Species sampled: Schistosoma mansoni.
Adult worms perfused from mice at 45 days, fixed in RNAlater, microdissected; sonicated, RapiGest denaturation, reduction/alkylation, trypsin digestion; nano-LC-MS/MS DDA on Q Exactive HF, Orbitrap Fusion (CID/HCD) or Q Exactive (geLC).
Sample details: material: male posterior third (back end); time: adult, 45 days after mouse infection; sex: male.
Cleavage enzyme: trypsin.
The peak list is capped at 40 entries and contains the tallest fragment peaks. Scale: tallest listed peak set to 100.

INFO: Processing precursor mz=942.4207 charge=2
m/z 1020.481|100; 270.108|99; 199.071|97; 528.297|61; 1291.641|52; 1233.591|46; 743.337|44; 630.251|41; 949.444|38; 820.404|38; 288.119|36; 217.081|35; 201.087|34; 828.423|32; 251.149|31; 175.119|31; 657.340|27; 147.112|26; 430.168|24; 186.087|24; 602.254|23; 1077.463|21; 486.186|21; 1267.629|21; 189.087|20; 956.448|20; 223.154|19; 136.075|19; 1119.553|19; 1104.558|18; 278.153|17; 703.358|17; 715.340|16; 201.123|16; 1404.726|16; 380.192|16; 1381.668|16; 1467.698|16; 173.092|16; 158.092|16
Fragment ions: 147.112 y1 +K; 278.153 y2 +M; 528.297 y4 +HL; 657.340 y5 +E; 820.404 y6 +Y; 949.444 y7 +E; 1020.481 y8 +A; 1119.553 y9 +V; 1233.591 y10 +N; 1467.698 y12 +SF; 217.081 b2 +DT; 288.119 b3 +A; 199.071 b2-H2O; 270.108 b3-H2O; 486.186 b5-H2O; 189.087 a2; 173.092 int. TA; 201.087 int. AE; 223.154 int. HL-CO; 251.149 int. HL; 380.192 int. EHL; 136.075 imm Y
Suggested sequence: DTAESFNVAEYEHLMK (0.90)
PTMs: none | Elemental formula: C82H122N20O29S | Bonds covered: 12 of 15 | Measured neutral mass: 1882.827 Da